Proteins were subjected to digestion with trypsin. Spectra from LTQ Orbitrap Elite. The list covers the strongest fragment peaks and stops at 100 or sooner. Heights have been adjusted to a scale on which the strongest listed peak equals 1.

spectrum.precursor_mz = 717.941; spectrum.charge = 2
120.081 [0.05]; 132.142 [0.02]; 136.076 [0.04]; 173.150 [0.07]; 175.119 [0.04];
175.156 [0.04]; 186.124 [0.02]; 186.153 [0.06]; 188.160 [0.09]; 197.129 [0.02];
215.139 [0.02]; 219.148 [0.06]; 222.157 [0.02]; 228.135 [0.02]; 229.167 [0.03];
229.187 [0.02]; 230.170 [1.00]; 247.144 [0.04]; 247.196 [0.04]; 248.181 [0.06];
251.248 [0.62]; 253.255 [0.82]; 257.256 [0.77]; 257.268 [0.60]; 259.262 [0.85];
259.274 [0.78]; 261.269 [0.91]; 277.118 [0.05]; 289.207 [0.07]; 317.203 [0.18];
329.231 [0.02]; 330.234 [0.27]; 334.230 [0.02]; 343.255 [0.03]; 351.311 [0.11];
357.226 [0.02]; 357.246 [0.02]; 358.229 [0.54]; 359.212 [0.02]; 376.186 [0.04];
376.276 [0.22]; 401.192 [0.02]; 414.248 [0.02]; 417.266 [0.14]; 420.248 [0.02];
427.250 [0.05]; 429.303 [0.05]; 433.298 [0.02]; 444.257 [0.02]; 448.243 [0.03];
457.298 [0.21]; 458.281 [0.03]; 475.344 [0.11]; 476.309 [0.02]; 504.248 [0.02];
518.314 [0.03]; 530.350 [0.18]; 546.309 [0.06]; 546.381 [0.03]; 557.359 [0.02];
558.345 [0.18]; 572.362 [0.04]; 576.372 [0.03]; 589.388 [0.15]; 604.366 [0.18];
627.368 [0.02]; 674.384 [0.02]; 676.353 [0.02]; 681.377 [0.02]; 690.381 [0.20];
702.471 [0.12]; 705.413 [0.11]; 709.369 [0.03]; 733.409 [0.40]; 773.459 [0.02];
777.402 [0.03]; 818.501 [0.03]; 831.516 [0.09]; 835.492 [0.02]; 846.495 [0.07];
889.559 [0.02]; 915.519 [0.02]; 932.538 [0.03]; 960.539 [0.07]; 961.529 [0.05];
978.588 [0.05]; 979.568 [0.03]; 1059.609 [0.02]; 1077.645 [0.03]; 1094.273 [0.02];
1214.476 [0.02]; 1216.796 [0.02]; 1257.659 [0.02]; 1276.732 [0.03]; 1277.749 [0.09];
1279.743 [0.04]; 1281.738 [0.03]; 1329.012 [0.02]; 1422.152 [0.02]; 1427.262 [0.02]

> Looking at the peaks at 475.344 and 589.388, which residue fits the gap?
Delta = 114.044; match: asparagine (N) (residue mass 114.043).

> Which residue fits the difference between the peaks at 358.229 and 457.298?
Here the gap is 99.069, a match for valine (V) with its residue mass of 99.068.

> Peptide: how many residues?
8 residues.

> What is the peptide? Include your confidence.
[TMT6plex]-QVFEINVK[TMT6plex] (confidence 0.99)

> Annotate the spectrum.
376.28: y1, 475.34: y2, 589.39: y3, 702.47: y4, 831.52: y5, 978.59: y6, 1077.65: y7, 358.23: b1, 457.30: b2, 604.37: b3, 733.41: b4, 846.50: b5, 960.54: b6, 1059.61: b7, 572.36: y3-17, 330.23: a1, 429.30: a2, 576.37: a3, 705.41: a4, 818.50: a5, 932.54: a6, 376.19: int(VFE), 504.25: int(FEIN), 120.08: F immonium, 230.17: tag ion

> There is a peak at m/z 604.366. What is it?
You are looking at b3 at m/z 604.366, which corresponds to the first 3 residues (QVF), charge 1+.

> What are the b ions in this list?
b1, b2, b3, b4, b5, b6 and b7.

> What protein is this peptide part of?
L-Fucosyltransferase (MGAL_10B064450, A0A8B6CV15), residues 87 to 94.

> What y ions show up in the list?
y1, y2, y3, y4, y5, y6 and y7.